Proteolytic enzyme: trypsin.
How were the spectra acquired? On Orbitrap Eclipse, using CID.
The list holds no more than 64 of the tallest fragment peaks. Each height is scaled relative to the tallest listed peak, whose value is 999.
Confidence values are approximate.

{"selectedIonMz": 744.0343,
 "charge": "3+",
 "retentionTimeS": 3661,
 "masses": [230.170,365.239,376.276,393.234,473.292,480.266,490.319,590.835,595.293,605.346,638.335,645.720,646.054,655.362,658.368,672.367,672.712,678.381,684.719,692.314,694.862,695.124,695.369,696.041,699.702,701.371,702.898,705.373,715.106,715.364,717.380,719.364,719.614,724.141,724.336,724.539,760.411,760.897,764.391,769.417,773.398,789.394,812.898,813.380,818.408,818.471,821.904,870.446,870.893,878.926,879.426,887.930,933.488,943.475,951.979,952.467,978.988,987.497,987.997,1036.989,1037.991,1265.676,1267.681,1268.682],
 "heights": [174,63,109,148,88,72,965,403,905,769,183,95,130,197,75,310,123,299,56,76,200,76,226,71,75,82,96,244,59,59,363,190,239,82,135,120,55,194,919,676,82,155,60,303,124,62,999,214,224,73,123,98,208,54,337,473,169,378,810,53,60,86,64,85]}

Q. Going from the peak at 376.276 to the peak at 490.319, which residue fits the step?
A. The interval measures 114.043 and matches asparagine (N), residue mass 114.043.

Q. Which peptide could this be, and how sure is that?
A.
1. [+229.1629]-YSDDIK[+229.1629]YS[+79.9663]DDNK[+229.1629]: 99%

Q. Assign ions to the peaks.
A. 230.170 -> intact tag | 365.239 -> a1 | 376.276 -> y1 | 393.234 -> b1 | 473.292 -> y2-NH3 | 480.266 -> b2 | 490.319 -> y2 | 590.835 -> b6^2+ | 595.293 -> b3 | 605.346 -> y3 | 655.362 -> y7-H3PO4^2+ | 672.367 -> b7^2+ | 692.314 -> b4-H2O | 760.897 -> y8^2+ | 764.391 -> b9-H3PO4^2+ | 769.417 -> y9-H3PO4^2+ | 789.394 -> y5-H3PO4 | 813.380 -> b9^2+ | 818.408 -> y9^2+ | 821.904 -> b10-H3PO4^2+ | 870.446 -> y11-H3PO4^2+ | 870.893 -> b10^2+ | 878.926 -> b11-H3PO4^2+ | 879.426 -> b11-H3PO4^2+ iso1

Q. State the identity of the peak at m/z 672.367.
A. It is b7^2+ at m/z 672.367: the first 7 residues (YSDDIKY), charge 2+.